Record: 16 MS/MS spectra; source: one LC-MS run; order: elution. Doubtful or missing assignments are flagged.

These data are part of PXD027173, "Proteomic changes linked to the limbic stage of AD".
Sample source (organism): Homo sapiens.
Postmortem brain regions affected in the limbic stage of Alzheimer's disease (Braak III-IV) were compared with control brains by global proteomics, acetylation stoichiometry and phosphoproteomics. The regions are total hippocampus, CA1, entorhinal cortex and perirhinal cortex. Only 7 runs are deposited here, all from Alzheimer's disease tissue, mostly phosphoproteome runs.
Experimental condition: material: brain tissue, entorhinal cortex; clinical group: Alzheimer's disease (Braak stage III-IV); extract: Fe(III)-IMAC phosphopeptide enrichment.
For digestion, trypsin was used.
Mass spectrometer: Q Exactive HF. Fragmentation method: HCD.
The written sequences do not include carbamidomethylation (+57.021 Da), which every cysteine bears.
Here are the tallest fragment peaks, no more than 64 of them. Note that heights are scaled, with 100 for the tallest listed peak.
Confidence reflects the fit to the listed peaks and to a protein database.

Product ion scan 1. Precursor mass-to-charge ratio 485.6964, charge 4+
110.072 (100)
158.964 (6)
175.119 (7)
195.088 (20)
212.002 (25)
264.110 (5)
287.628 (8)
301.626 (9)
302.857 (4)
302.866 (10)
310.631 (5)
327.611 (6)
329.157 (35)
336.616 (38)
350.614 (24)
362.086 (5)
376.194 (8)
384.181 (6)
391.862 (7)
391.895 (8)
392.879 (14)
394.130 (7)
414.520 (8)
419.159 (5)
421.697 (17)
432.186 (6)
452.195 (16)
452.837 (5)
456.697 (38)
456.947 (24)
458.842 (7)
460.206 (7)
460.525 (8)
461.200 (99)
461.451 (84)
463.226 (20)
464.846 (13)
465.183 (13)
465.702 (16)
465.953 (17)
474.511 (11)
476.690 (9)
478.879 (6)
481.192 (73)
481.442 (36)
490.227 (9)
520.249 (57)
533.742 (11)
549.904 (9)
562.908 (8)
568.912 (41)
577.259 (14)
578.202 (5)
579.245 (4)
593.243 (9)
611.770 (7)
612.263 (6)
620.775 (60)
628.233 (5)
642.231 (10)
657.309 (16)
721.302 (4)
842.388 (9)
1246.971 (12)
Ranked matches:
1. HGS[Phospho]GSGHSSSHGQHGSGSGR (confidence 65%)
2. HGSGS[Phospho]GHSSSHGQHGSGSGR (confidence 30%)
Ion assignments (best match):
110.072	immonium H
175.119	y(1)
195.088	b(2)
264.110	b(3)-H3PO4
301.626	b(7)-H3PO4++
329.157	y(7)++
350.614	b(7)++
362.086	b(3)
376.194	y(4)
384.181	y(8)-H2O++
394.130	b(8)++
421.697	y(9)++
460.206	internal HGQH
461.200	parent-H3PO4++++
461.451	parent-H3PO4++++ isotope
463.226	y(5)
465.183	b(6)-H3PO4
478.879	y(15)+++
481.192	parent-H2O++++
481.442	parent-NH3++++
490.227	y(10)++
520.249	y(6)
533.742	y(11)++
577.259	y(12)++
578.202	b(12)++
593.243	b(13)-H3PO4++
611.770	y(13)-H2O++
612.263	y(13)-NH3++
620.775	y(13)++
642.231	b(13)++
657.309	y(7)
842.388	y(9)

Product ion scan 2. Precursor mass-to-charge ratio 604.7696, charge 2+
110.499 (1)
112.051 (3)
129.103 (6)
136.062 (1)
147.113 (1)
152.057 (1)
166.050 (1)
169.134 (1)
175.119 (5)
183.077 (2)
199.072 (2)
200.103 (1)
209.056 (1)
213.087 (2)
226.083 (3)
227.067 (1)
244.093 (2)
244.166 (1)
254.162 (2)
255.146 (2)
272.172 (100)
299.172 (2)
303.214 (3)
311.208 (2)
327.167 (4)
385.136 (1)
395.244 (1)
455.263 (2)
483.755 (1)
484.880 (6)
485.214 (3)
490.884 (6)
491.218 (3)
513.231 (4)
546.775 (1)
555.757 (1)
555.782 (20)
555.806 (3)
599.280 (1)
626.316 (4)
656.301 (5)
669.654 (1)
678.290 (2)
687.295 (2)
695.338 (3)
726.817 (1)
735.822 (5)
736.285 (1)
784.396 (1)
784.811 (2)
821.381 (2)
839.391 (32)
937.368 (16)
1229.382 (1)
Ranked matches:
1. SGS[Phospho]LKGPDDPR (confidence 90%)
2. S[Phospho]GSLKGPDDPR (confidence 10%)
Chemical formula: C46H78N15O21P | Share of listed intensity explained: 68%
Ion assignments (best match):
175.119	y(1)
213.087	internal PD
254.162	y(2)-H2O
255.146	y(2)-NH3
272.172	y(2)
327.167	b(4)-H3PO4
385.136	internal GPDD
455.263	b(5)-H3PO4
483.755	y(9)-H3PO4++
555.782	parent-H3PO4++
599.280	y(5)
656.301	y(6)
784.396	y(7)
839.391	b(9)-H3PO4
937.368	b(9)

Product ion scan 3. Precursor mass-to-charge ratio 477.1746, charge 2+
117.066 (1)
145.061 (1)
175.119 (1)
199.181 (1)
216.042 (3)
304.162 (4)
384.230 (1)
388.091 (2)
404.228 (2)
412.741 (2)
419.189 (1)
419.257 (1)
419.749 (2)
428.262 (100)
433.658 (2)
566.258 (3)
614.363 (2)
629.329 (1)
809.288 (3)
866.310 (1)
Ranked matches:
1. SGY[Phospho]FDER (confidence 90%)
Chemical formula: C38H53N10O17P | Share of listed intensity explained: 17%
Ion assignments:
117.066	a(2)
145.061	b(2)
175.119	y(1)
216.042	immonium Y(ph)
304.162	y(2)
388.091	b(3)
419.189	y(3)
433.658	y(6)++
566.258	y(4)
809.288	y(5)
866.310	y(6)

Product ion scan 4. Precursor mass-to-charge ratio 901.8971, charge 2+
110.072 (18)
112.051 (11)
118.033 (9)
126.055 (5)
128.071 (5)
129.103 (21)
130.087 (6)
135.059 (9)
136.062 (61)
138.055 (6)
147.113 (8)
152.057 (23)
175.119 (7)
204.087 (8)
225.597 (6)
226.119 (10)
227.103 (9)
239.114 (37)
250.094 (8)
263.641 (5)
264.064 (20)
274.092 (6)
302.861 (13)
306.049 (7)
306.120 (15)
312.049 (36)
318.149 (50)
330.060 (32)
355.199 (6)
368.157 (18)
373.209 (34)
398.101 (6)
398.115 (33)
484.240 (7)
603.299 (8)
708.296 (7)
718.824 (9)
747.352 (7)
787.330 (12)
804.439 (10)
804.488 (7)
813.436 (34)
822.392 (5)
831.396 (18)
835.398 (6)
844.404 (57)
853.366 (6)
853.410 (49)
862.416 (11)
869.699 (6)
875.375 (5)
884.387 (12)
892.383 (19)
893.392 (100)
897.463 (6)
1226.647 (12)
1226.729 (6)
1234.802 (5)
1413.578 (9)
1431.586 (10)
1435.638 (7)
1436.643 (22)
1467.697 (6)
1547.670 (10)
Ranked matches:
1. HTEPNETT[Phospho]PLTEPEK (confidence 60%)
2. HTEPNET[Phospho]TPLTEPEK (confidence 35%)
Ion assignments (best match):
110.072	immonium H
129.103	y(1)-H2O
130.087	y(1)-NH3
147.113	y(1)
239.114	b(2)
355.199	y(3)-H2O
368.157	b(3)
373.209	y(3)
484.240	y(4)-H2O
603.299	y(5)
708.296	b(6)
813.436	y(7)
892.383	b(8)-H3PO4
893.392	parent-NH3++
1435.638	y(12)

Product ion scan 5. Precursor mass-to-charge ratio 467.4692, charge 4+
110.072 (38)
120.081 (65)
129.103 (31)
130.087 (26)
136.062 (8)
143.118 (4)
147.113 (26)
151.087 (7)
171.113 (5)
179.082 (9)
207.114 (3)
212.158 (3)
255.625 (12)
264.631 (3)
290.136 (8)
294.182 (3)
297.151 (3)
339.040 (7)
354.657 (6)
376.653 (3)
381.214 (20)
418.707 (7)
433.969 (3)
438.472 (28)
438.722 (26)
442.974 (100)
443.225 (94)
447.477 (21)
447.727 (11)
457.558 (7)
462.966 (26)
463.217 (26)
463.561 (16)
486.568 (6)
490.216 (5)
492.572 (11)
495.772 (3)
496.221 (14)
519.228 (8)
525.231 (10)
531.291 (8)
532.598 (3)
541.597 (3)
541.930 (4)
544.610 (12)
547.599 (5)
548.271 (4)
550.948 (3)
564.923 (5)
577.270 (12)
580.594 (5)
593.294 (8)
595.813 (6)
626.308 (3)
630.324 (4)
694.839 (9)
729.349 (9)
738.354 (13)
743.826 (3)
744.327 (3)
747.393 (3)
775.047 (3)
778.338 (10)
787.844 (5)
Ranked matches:
1. HTRDS[Phospho]EAQRLPDSFK (confidence 98%)
Chemical formula: C75H120N25O29P | Share of listed intensity explained: 69%
Ion assignments:
110.072	immonium H
120.081	immonium F
129.103	y(1)-H2O
130.087	y(1)-NH3
147.113	y(1)
255.625	b(4)++
290.136	b(5)-H3PO4++
294.182	y(2)
297.151	y(5)++
354.657	b(6)-H3PO4++
381.214	y(3)
442.974	parent-H3PO4++++
443.225	parent-H3PO4++++ isotope
462.966	parent-H2O++++
463.217	parent-NH3++++
495.772	y(8)++
496.221	b(12)+++
525.231	b(13)+++
531.291	y(9)++
577.270	y(14)+++
593.294	y(5)
595.813	y(10)++
630.324	y(11)-H3PO4++
694.839	b(12)-H3PO4++
738.354	b(13)-H3PO4++
743.826	b(12)++
744.327	b(12)++ isotope
778.338	b(13)-H2O++

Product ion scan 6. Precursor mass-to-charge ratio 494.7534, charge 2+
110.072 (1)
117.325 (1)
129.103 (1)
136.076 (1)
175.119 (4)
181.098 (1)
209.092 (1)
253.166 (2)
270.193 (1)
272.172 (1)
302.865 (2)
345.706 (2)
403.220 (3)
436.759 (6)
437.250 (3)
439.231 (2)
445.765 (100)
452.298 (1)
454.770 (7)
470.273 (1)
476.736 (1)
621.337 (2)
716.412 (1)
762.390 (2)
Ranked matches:
1. IRLS[Phospho]TYR (confidence 90%)
Chemical formula: C40H70N13O14P | Share of listed intensity explained: 77%
Ion assignments:
136.076	immonium Y
175.119	y(1)
253.166	b(2)-NH3
270.193	b(2)
439.231	y(3)
445.765	parent-H3PO4++
452.298	b(4)-H3PO4
621.337	y(5)-H3PO4
716.412	b(6)-H3PO4

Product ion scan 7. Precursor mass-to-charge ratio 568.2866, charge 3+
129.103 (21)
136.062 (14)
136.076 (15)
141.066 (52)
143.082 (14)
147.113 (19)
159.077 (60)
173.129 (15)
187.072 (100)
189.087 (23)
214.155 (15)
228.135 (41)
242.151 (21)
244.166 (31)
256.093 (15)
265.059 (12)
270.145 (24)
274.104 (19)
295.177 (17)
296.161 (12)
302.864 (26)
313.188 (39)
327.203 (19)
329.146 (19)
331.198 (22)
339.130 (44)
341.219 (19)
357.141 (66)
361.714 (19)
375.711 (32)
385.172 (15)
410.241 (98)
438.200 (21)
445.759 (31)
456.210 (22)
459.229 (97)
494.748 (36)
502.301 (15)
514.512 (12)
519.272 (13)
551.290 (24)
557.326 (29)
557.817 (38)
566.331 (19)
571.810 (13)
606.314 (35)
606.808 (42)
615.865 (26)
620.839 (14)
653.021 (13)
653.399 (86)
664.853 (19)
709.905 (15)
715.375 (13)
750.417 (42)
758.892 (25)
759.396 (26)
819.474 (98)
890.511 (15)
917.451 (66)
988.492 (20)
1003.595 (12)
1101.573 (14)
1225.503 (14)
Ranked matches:
1. ADSTVQLAPS[Phospho]PPKSPK (confidence 99%)
Chemical formula: C71H120N19O27P | Share of listed intensity explained: 73%
Ion assignments:
129.103	y(1)-H2O
147.113	y(1)
159.077	a(2)
187.072	b(2)
189.087	internal ST
214.155	internal QL-CO
228.135	internal VQ
242.151	internal QL
244.166	y(2)
256.093	b(3)-H2O
265.059	internal PS[Phospho]
274.104	b(3)
313.188	y(3)-H2O
327.203	y(6)++
331.198	y(3)
341.219	internal VQL
357.141	b(4)-H2O
361.714	y(7)-H3PO4++
410.241	y(8)-H3PO4++
445.759	y(9)-H3PO4++
456.210	b(5)-H2O
459.229	y(8)++
494.748	y(9)++
502.301	y(10)-H3PO4++
551.290	y(10)++
566.331	y(11)-H3PO4++
606.314	y(11)-H2O++
606.808	y(11)-NH3++
615.865	y(12)-H3PO4++
653.399	y(6)
664.853	y(12)++
709.905	y(14)-H3PO4++
758.892	y(14)++
759.396	y(14)++ isotope
819.474	y(8)-H3PO4
890.511	y(9)-H3PO4
917.451	y(8)
988.492	y(9)
1003.595	y(10)-H3PO4
1101.573	y(10)

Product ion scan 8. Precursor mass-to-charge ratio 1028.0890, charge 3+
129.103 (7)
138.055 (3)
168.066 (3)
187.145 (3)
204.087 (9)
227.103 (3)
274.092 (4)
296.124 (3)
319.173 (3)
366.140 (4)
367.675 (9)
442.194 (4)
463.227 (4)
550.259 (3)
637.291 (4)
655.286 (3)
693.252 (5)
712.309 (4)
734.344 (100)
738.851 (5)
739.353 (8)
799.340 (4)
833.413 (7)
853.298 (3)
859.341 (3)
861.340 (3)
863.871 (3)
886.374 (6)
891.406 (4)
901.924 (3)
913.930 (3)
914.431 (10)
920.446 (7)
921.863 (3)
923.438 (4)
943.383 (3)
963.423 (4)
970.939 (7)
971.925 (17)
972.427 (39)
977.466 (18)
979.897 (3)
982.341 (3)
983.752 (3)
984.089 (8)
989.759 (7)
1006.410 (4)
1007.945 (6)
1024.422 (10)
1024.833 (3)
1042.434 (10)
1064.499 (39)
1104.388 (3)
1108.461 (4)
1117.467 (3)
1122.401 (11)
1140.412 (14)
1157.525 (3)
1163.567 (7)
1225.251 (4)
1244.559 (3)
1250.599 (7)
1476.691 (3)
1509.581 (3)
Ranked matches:
1. EDKS[Phospho]PSEESAPTTS[Phospho]PESVSGSVPSSGSSGR (confidence 75%)
2. EDKS[Phospho]PSEESAPTT[Phospho]SPESVSGSVPSSGSSGR (confidence 10%)
3. EDKS[Phospho]PSEESAPT[Phospho]TSPESVSGSVPSSGSSGR (confidence 5%)
4. EDKSPS[Phospho]EESAPTTS[Phospho]PESVSGSVPSSGSSGR (confidence 5%)
Ion assignments (best match):
227.103	internal PE
319.173	y(3)
367.675	y(8)++
442.194	b(4)-H3PO4
463.227	y(5)
550.259	y(6)
637.291	y(7)
693.252	internal PTTS[Phospho]PE
734.344	y(8)
738.851	y(16)++
739.353	y(16)++ isotope
833.413	y(9)
853.298	b(7)
863.871	y(18)-H2O++
920.446	y(10)
971.925	y(20)++
977.466	y(11)
982.341	b(8)
1042.434	b(10)-H3PO4
1064.499	y(12)
1122.401	b(10)-H2O
1140.412	b(10)
1163.567	y(13)
1250.599	y(14)
1476.691	y(16)

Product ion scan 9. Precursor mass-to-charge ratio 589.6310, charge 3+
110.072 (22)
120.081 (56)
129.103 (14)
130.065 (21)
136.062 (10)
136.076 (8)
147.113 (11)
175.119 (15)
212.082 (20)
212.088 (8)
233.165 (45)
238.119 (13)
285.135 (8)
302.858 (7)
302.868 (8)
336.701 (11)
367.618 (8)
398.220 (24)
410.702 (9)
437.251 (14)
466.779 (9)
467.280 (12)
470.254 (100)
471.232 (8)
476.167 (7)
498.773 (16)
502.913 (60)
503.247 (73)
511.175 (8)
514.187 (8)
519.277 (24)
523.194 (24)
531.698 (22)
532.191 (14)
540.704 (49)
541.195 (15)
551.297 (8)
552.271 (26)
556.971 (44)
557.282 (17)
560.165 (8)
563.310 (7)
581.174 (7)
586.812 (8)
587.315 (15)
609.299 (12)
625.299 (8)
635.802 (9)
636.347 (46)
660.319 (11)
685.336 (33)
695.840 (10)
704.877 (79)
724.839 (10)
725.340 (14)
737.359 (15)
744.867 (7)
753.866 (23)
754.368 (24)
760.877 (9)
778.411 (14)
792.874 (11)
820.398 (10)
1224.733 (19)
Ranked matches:
1. LFHVRPVT[Phospho]QGDVYR (confidence 99%)
Chemical formula: C77H120N23O23P | Share of listed intensity explained: 52%
Ion assignments:
110.072	immonium H
120.081	immonium F
136.076	immonium Y
175.119	y(1)
233.165	a(2)
285.135	internal FH
398.220	b(3)
410.702	y(7)-H3PO4++
437.251	y(3)
466.779	b(8)-H3PO4++
502.913	y(12)+++
503.247	y(12)+++ isotope
556.971	parent-H3PO4+++
586.812	y(10)-H3PO4++
609.299	y(5)
635.802	y(10)++
636.347	y(11)-H3PO4++
685.336	y(11)++
704.877	y(12)-H3PO4++
737.359	y(6)
744.867	y(12)-H2O++
753.866	y(12)++
754.368	y(12)++ isotope
778.411	y(13)-H3PO4++
820.398	y(7)-H3PO4

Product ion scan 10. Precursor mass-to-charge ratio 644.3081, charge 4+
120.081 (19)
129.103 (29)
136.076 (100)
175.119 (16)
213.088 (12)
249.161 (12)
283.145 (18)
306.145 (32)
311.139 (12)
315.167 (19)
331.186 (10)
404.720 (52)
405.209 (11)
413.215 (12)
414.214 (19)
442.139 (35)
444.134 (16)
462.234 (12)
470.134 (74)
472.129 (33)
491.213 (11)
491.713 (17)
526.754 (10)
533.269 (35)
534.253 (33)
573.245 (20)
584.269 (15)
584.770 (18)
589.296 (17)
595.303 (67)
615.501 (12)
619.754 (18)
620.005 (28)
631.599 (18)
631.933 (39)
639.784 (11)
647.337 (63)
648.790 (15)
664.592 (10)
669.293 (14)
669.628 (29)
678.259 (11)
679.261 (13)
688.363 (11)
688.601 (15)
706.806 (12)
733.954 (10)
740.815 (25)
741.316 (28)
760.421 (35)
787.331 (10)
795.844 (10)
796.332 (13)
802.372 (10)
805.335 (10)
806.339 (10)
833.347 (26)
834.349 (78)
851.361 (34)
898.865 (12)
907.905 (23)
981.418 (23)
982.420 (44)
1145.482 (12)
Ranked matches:
1. AKDPPRS[Phospho]PPDSESEQLLLETER (confidence 70%)
2. AKDPPRSPPDS[Phospho]ESEQLLLETER (confidence 10%)
3. AKDPPRSPPDSES[Phospho]EQLLLETER (confidence 10%)
Ion assignments (best match):
175.119	y(1)
315.167	b(3)
405.209	y(3)
534.253	y(4)
647.337	y(5)
760.421	y(6)
787.331	b(14)++
802.372	b(15)-H3PO4++
851.361	b(15)++
907.905	b(16)++

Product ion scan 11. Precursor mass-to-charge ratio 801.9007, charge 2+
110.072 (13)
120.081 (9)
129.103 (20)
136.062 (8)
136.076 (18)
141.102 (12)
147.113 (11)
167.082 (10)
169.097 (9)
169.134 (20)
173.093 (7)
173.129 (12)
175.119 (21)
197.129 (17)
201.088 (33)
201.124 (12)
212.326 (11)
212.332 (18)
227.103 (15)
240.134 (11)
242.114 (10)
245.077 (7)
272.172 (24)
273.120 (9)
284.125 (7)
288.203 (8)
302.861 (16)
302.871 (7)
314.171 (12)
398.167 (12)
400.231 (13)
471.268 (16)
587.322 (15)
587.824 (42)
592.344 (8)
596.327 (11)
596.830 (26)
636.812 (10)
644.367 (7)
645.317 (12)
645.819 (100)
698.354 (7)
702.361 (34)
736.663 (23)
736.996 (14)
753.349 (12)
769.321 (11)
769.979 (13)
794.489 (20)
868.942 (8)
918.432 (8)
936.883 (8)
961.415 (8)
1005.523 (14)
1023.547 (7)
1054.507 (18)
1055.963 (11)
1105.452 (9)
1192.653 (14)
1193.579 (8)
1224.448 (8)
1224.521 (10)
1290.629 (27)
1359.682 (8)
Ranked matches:
1. AELPGSSS[Phospho]PLLAQPR (confidence 60%)
2. AELPGS[Phospho]SSPLLAQPR (confidence 20%)
3. AELPGSS[Phospho]SPLLAQPR (confidence 20%)
Ion assignments (best match):
173.093	a(2)
175.119	y(1)
201.088	b(2)
272.172	y(2)
314.171	b(3)
400.231	y(3)
471.268	y(4)
596.327	y(12)-H3PO4++
645.317	y(12)++
794.489	y(7)

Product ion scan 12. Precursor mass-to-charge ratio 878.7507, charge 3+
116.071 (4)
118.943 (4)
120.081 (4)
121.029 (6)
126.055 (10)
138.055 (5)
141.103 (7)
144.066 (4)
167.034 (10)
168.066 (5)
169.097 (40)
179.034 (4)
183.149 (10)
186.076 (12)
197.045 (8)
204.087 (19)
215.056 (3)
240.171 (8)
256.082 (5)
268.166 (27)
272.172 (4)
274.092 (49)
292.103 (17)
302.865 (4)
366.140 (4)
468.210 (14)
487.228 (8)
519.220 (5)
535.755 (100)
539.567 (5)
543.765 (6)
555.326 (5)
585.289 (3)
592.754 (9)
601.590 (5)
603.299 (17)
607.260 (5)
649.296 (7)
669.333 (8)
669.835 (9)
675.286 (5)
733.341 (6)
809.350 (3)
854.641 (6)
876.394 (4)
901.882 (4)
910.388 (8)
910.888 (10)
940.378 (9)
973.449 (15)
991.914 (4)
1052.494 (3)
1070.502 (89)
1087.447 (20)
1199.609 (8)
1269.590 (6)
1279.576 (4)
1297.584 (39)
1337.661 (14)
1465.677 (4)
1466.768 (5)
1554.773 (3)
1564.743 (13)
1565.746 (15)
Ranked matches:
1. LTRES[Phospho]GTDFPIPAVPPGTDPETEK (confidence 45%)
2. LTRESGT[Phospho]DFPIPAVPPGTDPETEK (confidence 25%)
3. LT[Phospho]RESGTDFPIPAVPPGTDPETEK (confidence 20%)
Ion assignments (best match):
120.081	immonium F
141.103	internal PA-CO
169.097	internal PA
268.166	internal PAV
468.210	internal PPGTD
487.228	y(9)++
535.755	y(10)++
543.765	b(10)-H3PO4++
585.289	y(11)++
592.754	b(10)++
603.299	y(5)
649.296	b(11)++
669.333	y(13)++
669.835	y(13)++ isotope
733.341	b(13)++
876.394	y(8)
940.378	b(8)
973.449	y(9)
1052.494	y(10)-H2O
1070.502	y(10)
1087.447	b(9)
1199.609	b(11)-H3PO4
1269.590	a(11)
1279.576	b(11)-H2O
1297.584	b(11)
1337.661	y(13)
1465.677	b(13)
1466.768	b(14)-H3PO4
1564.743	b(14)
1565.746	b(14) isotope

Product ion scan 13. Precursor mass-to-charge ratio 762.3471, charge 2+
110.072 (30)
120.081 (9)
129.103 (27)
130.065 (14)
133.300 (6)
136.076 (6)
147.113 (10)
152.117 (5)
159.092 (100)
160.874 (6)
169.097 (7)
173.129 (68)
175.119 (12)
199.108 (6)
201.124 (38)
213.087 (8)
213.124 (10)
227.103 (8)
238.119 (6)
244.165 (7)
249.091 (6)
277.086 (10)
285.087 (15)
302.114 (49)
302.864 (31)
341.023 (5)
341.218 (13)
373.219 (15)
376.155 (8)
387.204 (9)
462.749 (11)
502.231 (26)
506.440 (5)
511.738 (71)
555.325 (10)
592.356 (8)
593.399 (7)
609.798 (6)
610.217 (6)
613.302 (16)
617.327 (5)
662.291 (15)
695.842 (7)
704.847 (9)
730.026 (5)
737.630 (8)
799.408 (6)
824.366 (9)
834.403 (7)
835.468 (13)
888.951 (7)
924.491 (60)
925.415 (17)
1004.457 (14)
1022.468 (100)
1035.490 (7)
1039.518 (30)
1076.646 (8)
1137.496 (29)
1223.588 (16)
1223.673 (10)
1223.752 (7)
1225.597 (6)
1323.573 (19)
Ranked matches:
1. SLWDPTGNLS[Phospho]PTR (confidence 99%)
Chemical formula: C63H99N18O24P | Share of listed intensity explained: 66%
Ion assignments:
159.092	immonium W
173.129	a(2)
175.119	y(1)
199.108	internal PT
201.124	b(2)
213.087	internal DP
302.114	internal WD
373.219	y(3)
387.204	b(3)
462.749	y(9)-H3PO4++
502.231	b(4)
511.738	y(9)++
555.325	y(5)-H3PO4
613.302	y(11)-H3PO4++
662.291	y(11)++
824.366	y(7)
924.491	y(9)-H3PO4
925.415	y(8)
1004.457	y(9)-H2O
1022.468	y(9)
1039.518	y(10)-H3PO4
1137.496	y(10)
1225.597	y(11)-H3PO4
1323.573	y(11)

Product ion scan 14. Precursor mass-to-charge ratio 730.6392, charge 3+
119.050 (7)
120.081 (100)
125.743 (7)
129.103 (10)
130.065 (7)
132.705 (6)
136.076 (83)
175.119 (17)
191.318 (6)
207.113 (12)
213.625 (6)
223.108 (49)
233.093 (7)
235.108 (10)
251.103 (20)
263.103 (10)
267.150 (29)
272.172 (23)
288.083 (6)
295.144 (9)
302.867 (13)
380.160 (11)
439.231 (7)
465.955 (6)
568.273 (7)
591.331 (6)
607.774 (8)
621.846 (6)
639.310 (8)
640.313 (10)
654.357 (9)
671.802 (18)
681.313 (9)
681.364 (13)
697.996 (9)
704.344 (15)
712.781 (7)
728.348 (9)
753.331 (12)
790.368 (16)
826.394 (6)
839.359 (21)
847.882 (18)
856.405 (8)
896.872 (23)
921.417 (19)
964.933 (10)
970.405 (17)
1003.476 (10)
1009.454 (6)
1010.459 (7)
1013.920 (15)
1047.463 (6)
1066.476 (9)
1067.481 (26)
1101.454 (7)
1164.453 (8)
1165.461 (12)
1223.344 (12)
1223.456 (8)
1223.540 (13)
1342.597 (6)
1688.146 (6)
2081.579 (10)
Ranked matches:
1. YSFDGDYGALFQS[Phospho]HSYPR (confidence 60%)
2. YSFDGDYGALFQSHS[Phospho]YPR (confidence 40%)
Ion assignments (best match):
120.081	immonium F
136.076	immonium Y
175.119	y(1)
207.113	internal SF-CO
223.108	a(2)
233.093	b(2)-H2O
235.108	internal SF
251.103	b(2)
263.103	internal FD
272.172	y(2)
288.083	internal DGD
380.160	b(3)-H2O
607.774	y(9)++
671.802	y(11)++
704.344	y(12)-H3PO4++
728.348	y(6)-H3PO4
753.331	y(12)++
790.368	y(14)-H3PO4++
839.359	y(14)++
847.882	y(15)-H3PO4++
856.405	y(7)-H3PO4
896.872	y(15)++
921.417	y(16)-H3PO4++
964.933	y(17)-H3PO4++
970.405	y(16)++
1003.476	y(8)-H3PO4
1013.920	y(17)++
1101.454	y(8)
1342.597	y(11)

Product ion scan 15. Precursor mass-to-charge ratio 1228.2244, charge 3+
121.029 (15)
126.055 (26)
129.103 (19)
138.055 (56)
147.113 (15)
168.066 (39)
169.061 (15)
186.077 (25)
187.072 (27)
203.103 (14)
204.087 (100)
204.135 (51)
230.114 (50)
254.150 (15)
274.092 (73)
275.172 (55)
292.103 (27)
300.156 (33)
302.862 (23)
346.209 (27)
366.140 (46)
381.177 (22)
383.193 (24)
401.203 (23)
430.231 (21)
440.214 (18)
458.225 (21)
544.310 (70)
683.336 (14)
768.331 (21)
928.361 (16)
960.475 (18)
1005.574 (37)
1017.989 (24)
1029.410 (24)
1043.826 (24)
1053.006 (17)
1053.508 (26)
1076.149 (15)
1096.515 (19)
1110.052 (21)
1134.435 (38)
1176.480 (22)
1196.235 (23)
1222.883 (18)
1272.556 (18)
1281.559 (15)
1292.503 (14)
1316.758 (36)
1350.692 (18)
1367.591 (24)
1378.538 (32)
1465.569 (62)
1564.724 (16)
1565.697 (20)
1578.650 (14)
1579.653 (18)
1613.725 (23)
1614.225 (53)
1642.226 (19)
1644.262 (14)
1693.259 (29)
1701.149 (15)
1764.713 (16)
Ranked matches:
1. EGITGPPADSSKPIGPDDAIDALSSDFTCGS[Phospho]PTAAGK (confidence 99%)
Chemical formula: C152H241N40O62PS | Share of listed intensity explained: 42%
Ion assignments:
129.103	y(1)-H2O
147.113	y(1)
169.061	b(2)-H2O
187.072	b(2)
204.135	y(2)
275.172	y(3)
300.156	b(3)
346.209	y(4)
381.177	internal PPAD
383.193	b(4)-H2O
401.203	b(4)
430.231	y(5)-NH3
440.214	b(5)-H2O
458.225	b(5)
544.310	y(6)
768.331	y(8)
928.361	y(9)
1029.410	y(10)
1053.006	b(22)++
1053.508	b(22)++ isotope
1176.480	y(11)
1350.692	b(14)
1367.591	y(14)-H3PO4
1378.538	y(13)
1465.569	y(14)
1578.650	y(15)
1579.653	y(15) isotope
1764.713	y(17)

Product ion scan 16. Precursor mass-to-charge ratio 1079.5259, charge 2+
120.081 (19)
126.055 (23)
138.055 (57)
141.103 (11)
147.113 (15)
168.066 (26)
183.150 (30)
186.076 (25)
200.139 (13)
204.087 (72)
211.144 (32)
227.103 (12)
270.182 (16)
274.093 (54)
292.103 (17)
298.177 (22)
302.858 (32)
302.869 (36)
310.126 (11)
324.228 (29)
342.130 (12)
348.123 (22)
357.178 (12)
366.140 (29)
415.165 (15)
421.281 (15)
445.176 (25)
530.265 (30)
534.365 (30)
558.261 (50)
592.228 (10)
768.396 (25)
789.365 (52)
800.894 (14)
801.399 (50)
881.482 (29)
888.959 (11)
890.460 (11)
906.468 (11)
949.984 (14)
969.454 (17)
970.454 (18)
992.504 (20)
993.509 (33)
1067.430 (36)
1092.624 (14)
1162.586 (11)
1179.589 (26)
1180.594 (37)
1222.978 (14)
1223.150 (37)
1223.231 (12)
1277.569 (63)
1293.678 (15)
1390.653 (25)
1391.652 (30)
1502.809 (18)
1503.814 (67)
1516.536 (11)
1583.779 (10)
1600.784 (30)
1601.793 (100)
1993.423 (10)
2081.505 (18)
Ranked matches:
1. MESPIPILPLPT[Phospho]PDAETEK (confidence 85%)
Chemical formula: C93H153N20O34PS | Share of listed intensity explained: 39%
Ion assignments:
147.113	y(1)
298.177	internal SPI
324.228	internal IPI
348.123	b(3)
421.281	internal PIPI
445.176	b(4)
530.265	a(5)
534.365	internal PIPIL
558.261	b(5)
768.396	b(7)
789.365	y(7)
800.894	y(14)++
881.482	b(8)
969.454	y(9)-H3PO4
970.454	y(9)-H3PO4 isotope
1067.430	y(9)
1179.589	y(11)-H3PO4
1180.594	y(11)-H3PO4 isotope
1277.569	y(11)
1390.653	y(12)
1391.652	y(12) isotope
1502.809	y(14)-H3PO4
1600.784	y(14)